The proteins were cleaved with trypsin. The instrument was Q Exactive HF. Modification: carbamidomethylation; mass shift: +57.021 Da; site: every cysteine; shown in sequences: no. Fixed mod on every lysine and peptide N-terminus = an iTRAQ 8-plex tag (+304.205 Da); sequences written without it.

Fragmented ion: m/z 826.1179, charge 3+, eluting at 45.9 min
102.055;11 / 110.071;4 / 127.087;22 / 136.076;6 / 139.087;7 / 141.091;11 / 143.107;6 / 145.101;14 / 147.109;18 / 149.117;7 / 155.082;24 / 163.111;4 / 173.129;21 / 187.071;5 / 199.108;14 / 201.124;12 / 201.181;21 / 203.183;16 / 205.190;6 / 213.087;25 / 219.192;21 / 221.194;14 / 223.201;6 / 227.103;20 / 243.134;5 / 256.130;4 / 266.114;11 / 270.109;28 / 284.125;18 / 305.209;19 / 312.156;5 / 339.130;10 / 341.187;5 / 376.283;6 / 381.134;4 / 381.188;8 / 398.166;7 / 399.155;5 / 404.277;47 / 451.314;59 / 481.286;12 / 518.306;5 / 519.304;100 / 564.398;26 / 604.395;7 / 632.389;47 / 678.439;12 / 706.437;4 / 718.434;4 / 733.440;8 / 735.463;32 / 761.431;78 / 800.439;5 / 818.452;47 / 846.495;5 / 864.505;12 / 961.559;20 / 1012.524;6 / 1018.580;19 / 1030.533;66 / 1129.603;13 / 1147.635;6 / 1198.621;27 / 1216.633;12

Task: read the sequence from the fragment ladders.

From precursor m/z 826.1179 and charge 3+, the neutral mass comes to 2475.332 Da.

From the C-terminus, the y series, with water plus one proton (19.018) as its origin:
y1 451.314: +432.296 = K(+304.21)
y2 564.398: +113.084 = L/I
y3 678.439: +114.041 = N
y4 735.463: +57.024 = G
y5 864.505: +129.042 = E
y6 961.559: +97.054 = P
y7 1018.580: +57.021 = G
y8 1147.635: +129.055 = E
Remaining mass between the last y ion and MH+: 1328.70 = a stretch of undetermined residues

With a proton (1.007) as the starting point, the b ladder from the N-terminus reads:
b1 404.277: +403.270 = V with the terminal +304.21
b2 519.304: +115.027 = D
b3 632.389: +113.085 = L/I
b4 761.431: +129.042 = E
b5 818.452: +57.021 = G
b7 1030.533: +212.081 = a gap consistent with D + P
b8 1129.603: +99.070 = V
b9 1216.633: +87.030 = S

Between the cleavages of b 1216.633 and y 1147.635, by the precursor mass: 113.08 = L/I

What the steps support is VDLEG{212.081}VSLEGPEGNLK; they leave the rest open. L stands for leucine or isoleucine, which have the same mass.

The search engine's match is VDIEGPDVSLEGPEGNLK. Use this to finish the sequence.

Gap 212.081 -> PD (212.080)
The peptide's calculated mass is 2475.332 Da.

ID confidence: very strong, 99%
Fragment annotation: [(519.30, "b2"), (761.43, "b4"), (1030.53, "b7"), (451.31, "y1"), (632.39, "b3"), (404.28, "b1"), (818.45, "b5"), (735.46, "y4"), (270.11, "int. GPD"), (1198.62, "b9-H2O"), (564.40, "y2"), (213.09, "int. PD"), (155.08, "int. GP"), (127.09, "int. GP-CO"), (173.13, "int. SL-CO"), (961.56, "y6"), (227.10, "int. PE"), (1018.58, "y7"), (305.21, "cleaved tag"), (284.13, "int. EGP"), (199.11, "int. PE-CO"), (1129.60, "b8"), (481.29, "y6++"), (864.51, "y5"), (1216.63, "b9"), (201.12, "int. SL"), (678.44, "y3"), (266.11, "int. EGP-H2O"), (102.06, "E immonium"), (733.44, "a4"), (398.17, "int. PEGN"), (604.40, "a3"), (1147.64, "y8"), (376.28, "a1"), (1012.52, "b7-H2O"), (846.50, "y5-H2O"), (187.07, "int. EG"), (800.44, "b5-H2O"), (312.16, "int. PDV"), (243.13, "int. IE"), (718.43, "y4-NH3")]